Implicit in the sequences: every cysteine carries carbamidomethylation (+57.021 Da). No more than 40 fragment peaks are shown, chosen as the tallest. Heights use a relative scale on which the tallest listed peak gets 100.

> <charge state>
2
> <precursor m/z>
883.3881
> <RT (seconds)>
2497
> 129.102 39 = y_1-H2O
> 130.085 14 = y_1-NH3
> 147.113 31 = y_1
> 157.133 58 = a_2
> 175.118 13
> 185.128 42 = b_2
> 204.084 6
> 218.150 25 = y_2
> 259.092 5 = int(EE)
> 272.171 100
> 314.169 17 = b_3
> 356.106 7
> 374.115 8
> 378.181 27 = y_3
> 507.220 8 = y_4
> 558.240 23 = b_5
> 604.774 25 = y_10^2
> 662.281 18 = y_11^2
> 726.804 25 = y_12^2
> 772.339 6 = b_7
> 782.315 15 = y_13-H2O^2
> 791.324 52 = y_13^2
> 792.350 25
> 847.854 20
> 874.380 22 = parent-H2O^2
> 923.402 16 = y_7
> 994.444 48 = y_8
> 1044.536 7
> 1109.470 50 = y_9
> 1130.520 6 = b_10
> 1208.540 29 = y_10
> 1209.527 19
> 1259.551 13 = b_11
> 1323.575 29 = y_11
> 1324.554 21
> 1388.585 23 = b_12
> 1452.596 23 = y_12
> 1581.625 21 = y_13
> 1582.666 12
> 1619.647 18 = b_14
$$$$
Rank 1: ALEEDVDAMREECAK
ID confidence: near certain, 99%
Modifications: only the fixed ones
Chemical formula: C70H116N20O29S2
Monoisotopic mass: 1764.7659 Da
Mass error: -2.4 ppm
Matched intensity: 75%
Bonds covered: 12 of 14
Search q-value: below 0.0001
Measured neutral mass: 1764.762 Da
Order taken from the database: A1-L2, M9-R10

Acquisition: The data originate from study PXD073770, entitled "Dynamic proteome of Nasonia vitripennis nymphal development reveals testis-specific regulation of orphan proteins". Sample organism: Nasonia vitripennis. Digestion enzyme: trypsin. Which instrument? Q Exactive HF.